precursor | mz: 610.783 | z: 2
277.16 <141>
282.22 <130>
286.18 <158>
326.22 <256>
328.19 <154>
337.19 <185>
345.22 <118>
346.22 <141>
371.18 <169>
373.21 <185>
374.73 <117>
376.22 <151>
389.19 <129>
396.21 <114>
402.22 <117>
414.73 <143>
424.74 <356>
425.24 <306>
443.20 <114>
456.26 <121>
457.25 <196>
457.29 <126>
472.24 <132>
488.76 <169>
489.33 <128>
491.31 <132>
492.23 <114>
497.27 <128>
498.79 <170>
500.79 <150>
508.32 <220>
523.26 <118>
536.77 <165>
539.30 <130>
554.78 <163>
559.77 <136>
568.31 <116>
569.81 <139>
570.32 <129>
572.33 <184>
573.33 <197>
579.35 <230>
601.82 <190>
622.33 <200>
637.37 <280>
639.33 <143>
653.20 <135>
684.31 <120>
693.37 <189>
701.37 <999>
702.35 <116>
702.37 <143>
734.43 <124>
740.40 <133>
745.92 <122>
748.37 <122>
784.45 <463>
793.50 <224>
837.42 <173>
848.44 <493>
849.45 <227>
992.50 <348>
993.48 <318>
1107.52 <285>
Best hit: LDGSFEM[+15.9949]VVAH
Conf.: confident, 99%
Lower-ranked matches: none in contention
Chemical formula: C53H81N13O18S | Explained intensity: 35% | Cleavages seen: 8 of 10 | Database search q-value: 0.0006 | From protein: NADPH--cytochrome P450 reductase (NCP1, P16603) | Location: 599-609 | Neutral mass: 1219.551 Da | Stretches of unproven order: V9-H11
Assigned peaks:
326.22  y3
425.24  y4
572.33  y5
701.37  y6
848.44  y7
424.74  y7++
992.50  y9
1107.52  y10
286.18  b3
373.21  b4
345.22  a4
601.82  precursor-H2O++
702.35  y6 13C
849.45  y7 13C

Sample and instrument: Species of origin: Saccharomyces cerevisiae. Proteins were cut into peptides with trypsin. Fragment tolerance: 0.5 m/z.